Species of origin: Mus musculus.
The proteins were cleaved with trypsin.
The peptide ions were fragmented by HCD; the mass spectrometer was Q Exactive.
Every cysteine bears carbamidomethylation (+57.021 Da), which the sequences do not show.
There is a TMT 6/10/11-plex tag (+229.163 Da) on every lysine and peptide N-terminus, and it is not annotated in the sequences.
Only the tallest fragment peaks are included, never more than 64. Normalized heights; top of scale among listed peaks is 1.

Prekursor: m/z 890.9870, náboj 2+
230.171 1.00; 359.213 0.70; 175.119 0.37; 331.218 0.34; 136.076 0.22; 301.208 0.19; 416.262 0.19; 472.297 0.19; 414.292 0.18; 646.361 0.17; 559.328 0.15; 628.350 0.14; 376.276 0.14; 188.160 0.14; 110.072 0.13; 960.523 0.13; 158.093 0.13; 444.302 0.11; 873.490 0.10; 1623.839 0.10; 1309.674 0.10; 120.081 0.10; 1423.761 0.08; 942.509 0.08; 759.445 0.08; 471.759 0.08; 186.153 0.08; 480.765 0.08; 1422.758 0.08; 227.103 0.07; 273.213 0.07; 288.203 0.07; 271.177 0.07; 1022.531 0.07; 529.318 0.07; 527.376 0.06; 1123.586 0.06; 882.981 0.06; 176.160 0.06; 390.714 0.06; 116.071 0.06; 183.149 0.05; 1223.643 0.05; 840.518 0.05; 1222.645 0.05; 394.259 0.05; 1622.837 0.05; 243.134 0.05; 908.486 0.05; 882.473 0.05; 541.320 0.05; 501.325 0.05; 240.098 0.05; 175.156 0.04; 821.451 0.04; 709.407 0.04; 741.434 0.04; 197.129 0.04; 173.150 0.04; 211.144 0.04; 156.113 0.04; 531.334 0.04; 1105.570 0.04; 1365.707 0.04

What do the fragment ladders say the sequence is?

From precursor m/z 890.9870 and charge 2+, the neutral mass comes to 1779.959 Da.

y series | from C-terminus | start H2O + H+ (19.018):
y1 175.119: +156.101 = R
y2 288.203: +113.084 = L/I
y3 416.262: +128.059 = Q
y? 821.451: +405.189 = a gap (residues unknown)
y? 908.486: +87.035 = S
y? 1022.531: +114.045 = N
y? 1222.645: +200.114 = a mass that would fit L/I + S, or T + V
y? 1309.674: +87.029 = S
y? 1422.758: +113.084 = L/I
Subtracting the last y ion from MH+: 358.21 = E with the terminal +229.16

b series, N-terminal end first, starting from the mass of a proton (1.007):
b1 359.213: +358.206 = E with the terminal +229.16
b2 472.297: +113.084 = L/I
b3 559.328: +87.031 = S
b4 646.361: +87.033 = S
b5 759.445: +113.084 = L/I
b6 873.490: +114.045 = N
b7 960.523: +87.033 = S
b8 1123.586: +163.063 = Y
b10 1365.707: +242.121 = a mass that would fit E + L/I, or N + Q
Taking water and the last b ion from MH+ leaves 397.25 = a gap (residues unknown)

Reading, N- to C-terminus: ELSSLNSY[gap 242.121]QLR (unresolved stretches are given as masses). I and L are not distinguished.

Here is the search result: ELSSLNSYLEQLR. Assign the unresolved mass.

242.121: LE, 242.127 by calculation
The peptide's calculated mass is 1779.957 Da.

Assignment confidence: 0.99
Annotation: 175.119 y1+ | 288.203 y2+ | 416.262 y3+ | 821.451 y6+ | 908.486 y7+ | 1022.531 y8+ | 1222.645 y10+ | 1309.674 y11+ | 1422.758 y12+ | 359.213 b1+ | 472.297 b2+ | 559.328 b3+ | 646.361 b4+ | 759.445 b5+ | 873.490 b6+ | 960.523 b7+ | 1123.586 b8+ | 1365.707 b10+ | 158.093 y1-NH3+ | 271.177 y2-NH3+ | 541.320 b3-H2O+ | 628.350 b4-H2O+ | 741.434 b5-H2O+ | 942.509 b7-H2O+ | 1105.570 b8-H2O+ | 331.218 a1+ | 444.302 a2+ | 531.334 a3+ | 882.473 prec-NH3++ | 243.134 internal-LE | 136.076 immonium Y | 230.171 intact tag | 882.981 prec-NH3++ M+1 | 1223.643 y10+ M+1 | 1423.761 y12+ M+1